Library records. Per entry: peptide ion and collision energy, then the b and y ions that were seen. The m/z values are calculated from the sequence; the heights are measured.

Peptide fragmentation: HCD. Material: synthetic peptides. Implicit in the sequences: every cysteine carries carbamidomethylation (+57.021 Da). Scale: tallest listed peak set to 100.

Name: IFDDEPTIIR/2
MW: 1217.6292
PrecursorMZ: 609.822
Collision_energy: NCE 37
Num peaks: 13
175.119 22 y1+
261.160 10 b2+
288.203 7 y2+
300.197 2 y5++
376.187 3 b3+
401.287 3 y3+
491.214 1 b4+
502.335 5 y4+
599.388 100 y5+
728.430 54 y6+
843.457 39 y7+
958.484 76 y8+
1105.552 34 y9+

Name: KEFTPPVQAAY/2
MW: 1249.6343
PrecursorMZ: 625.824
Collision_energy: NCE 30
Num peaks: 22
182.081 100 y1+
253.118 57 y2+
258.145 6 b2+
302.160 10 b5++
324.155 12 y3+
350.687 45 b6++
400.221 18 b7++
405.213 8 b3+
452.214 9 y4+
464.250 51 b8++
499.769 72 b9++
506.261 55 b4+
535.287 14 b10++
603.314 24 b5+
648.335 5 y6+
700.366 4 b6+
745.388 73 y7+
799.435 67 b7+
846.436 4 y8+
927.493 38 b8+
998.531 47 b9+
1069.568 28 b10+

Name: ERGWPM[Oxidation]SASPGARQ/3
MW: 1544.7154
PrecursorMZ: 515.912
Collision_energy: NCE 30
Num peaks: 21
147.076 22 y1+
264.648 39 y5++
286.151 3 b2+
308.164 9 y6++
313.656 21 b5++
343.172 2 b3+
387.174 15 b6++
430.690 14 b7++
431.236 13 y4+
466.208 5 b8++
509.243 8 y10++
509.724 8 b9++
528.289 100 y5+
529.252 33 b4+
615.321 68 y6+
626.305 1 b5+
686.358 14 y7+
773.390 25 y8+
860.372 7 b7+
931.409 5 b8+
1018.441 4 b9+

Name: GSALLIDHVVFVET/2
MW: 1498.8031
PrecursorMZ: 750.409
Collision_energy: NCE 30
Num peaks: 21
120.066 31 y1+
145.061 2 b2+
216.098 11 b3+
249.108 31 y2+
329.182 16 b4+
348.177 10 y3+
442.266 15 b5+
453.756 8 b9++
495.245 3 y4+
503.290 6 b10++
555.350 3 b6+
576.824 8 b11++
670.377 5 b7+
807.436 32 b8+
906.504 60 b9+
1005.573 100 b10+
1058.552 3 y9+
1152.641 90 b11+
1171.636 3 y10+
1251.710 39 b12+
1380.752 6 b13+

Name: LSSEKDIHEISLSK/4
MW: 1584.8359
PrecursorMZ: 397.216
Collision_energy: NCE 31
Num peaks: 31
147.113 84 y1+
201.123 53 b2+
234.145 100 y2+
288.155 7 b3+
304.159 2 b8+++
347.229 24 y3+
407.227 99 y7++
417.198 2 b4+
433.570 2 y11+++
434.261 72 y4+
455.735 14 b8++
462.581 44 y12+++
463.769 55 y8++
480.584 3 b13+++
491.591 94 y13+++
520.256 46 b9++
521.282 23 y9++
545.293 6 b5+
547.345 56 y5+
585.330 46 y10++
620.314 12 b11++
649.851 26 y11++
660.320 33 b6+
676.388 86 y6+
693.367 19 y12++
773.404 5 b7+
813.446 28 y7+
910.463 2 b8+
1039.505 7 b9+
1041.557 11 y9+
1152.589 2 b10+

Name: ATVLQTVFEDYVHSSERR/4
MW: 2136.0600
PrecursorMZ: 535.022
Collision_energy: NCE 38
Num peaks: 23
166.114 3 y2++
173.092 19 b2+
175.119 37 y1+
272.160 7 b3+
317.667 2 y5++
331.220 20 y2+
385.245 7 b4+
386.196 19 y6++
435.731 12 y7++
513.303 1 b5+
517.262 72 y8++
547.295 5 y4+
574.776 44 y9++
614.351 5 b6+
634.327 10 y5+
639.297 46 y10++
712.831 100 y11++
762.365 21 y12++
771.386 10 y6+
812.889 28 y13++
876.919 7 y14++
933.461 3 y15++
1033.517 2 y8+

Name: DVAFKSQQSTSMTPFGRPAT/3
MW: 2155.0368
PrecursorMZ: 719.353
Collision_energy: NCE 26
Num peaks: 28
120.066 3 y1+
215.103 18 b2+
286.140 11 b3+
288.155 3 y3+
373.203 43 y7++
423.727 11 y8++
433.208 4 b4+
496.246 2 b9++
501.278 7 y5+
561.303 2 b5+
590.286 5 b11++
648.335 8 b6+
690.832 3 y13++
706.330 15 b13++
745.399 100 y7+
846.447 22 y8+
862.425 2 y16++
904.452 6 b8+
934.952 5 b17++
935.959 5 y17++
971.478 9 y18++
977.487 6 y9+
991.484 3 b9+
1064.519 7 y10+
1092.532 2 b10+
1165.567 2 y11+
1179.564 3 b11+
1411.652 3 b13+

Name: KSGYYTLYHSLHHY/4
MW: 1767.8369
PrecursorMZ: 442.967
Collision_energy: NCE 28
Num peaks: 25
137.081 13 b3++
182.081 17 y1+
216.134 3 b2+
273.156 5 b3+
319.140 35 y2+
328.661 4 y5++
357.179 4 y8+++
390.861 6 y9+++
397.191 51 y6++
436.219 81 b4+
445.216 4 y10+++
456.199 12 y3+
478.722 72 y7++
518.577 3 y12+++
535.264 76 y8++
569.283 5 y4+
585.788 100 y9++
599.282 32 b5+
656.315 27 y5+
657.330 7 b11++
667.320 11 y10++
700.330 8 b6+
793.374 16 y6+
794.389 7 b13++
956.437 9 y7+

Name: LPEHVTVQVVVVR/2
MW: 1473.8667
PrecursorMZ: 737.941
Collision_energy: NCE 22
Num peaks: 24
175.119 19 y1+
211.144 8 b2+
274.187 8 y2+
340.187 7 b3+
373.256 12 y3+
472.324 8 y4+
477.246 28 b4+
568.351 70 y10++
571.393 7 y5+
576.314 66 b5+
632.872 47 y11++
677.362 8 b6+
681.399 100 y12++
699.451 27 y6+
776.430 13 b7+
798.520 18 y7+
899.567 85 y8+
904.489 6 b8+
998.636 43 y9+
1003.557 6 b9+
1102.625 9 b10+
1135.695 15 y10+
1264.737 14 y11+
1300.762 6 b12+

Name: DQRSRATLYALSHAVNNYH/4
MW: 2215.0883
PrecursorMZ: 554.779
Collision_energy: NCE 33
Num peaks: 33
156.077 100 y1+
319.140 13 y2+
322.167 3 b5++
400.194 2 b3+
427.699 14 y7++
433.183 5 y3+
464.752 4 b8++
471.215 4 y8++
500.595 29 b13+++
524.274 35 b14+++
527.757 1 y9++
546.283 12 b9++
547.226 14 y4+
557.297 14 b15+++
563.275 3 y10++
581.802 31 b10++
595.311 27 b16+++
606.308 2 y16+++
633.326 21 b17+++
638.344 31 b11++
643.327 1 b5+
644.807 2 y11++
646.294 19 y5+
681.860 77 b12++
687.680 4 b18+++
717.331 20 y6+
750.389 10 b13++
785.908 6 b14++
835.442 2 b15++
854.390 2 y7+
892.464 2 b16++
941.422 2 y8+
949.485 2 b17++

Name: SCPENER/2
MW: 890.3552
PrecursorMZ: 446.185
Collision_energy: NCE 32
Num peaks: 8
175.119 9 y1+
248.070 14 b2+
304.162 1 y2+
322.654 18 y5++
402.669 2 y6++
418.204 10 y3+
547.247 8 y4+
644.300 100 y5+

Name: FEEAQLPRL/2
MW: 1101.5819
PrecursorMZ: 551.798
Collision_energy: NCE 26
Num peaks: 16
132.102 2 y1+
277.118 60 b2+
288.203 2 y2+
385.256 46 y3+
406.161 20 b3+
413.743 1 y7++
477.198 9 b4+
478.264 2 y8++
486.251 3 b8++
498.340 30 y4+
605.257 7 b5+
626.398 34 y5+
697.436 41 y6+
718.341 6 b6+
826.478 100 y7+
955.521 15 y8+

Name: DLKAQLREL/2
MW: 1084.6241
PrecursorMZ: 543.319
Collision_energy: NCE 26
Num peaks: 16
132.102 2 y1+
229.118 5 b2+
357.213 6 b3+
413.251 6 b7++
417.246 8 y3+
428.250 14 b4+
429.264 100 y7++
477.772 12 b8++
485.806 91 y8++
530.330 15 y4+
556.309 5 b5+
658.388 33 y5+
669.393 2 b6+
729.425 99 y6+
825.494 3 b7+
857.520 20 y7+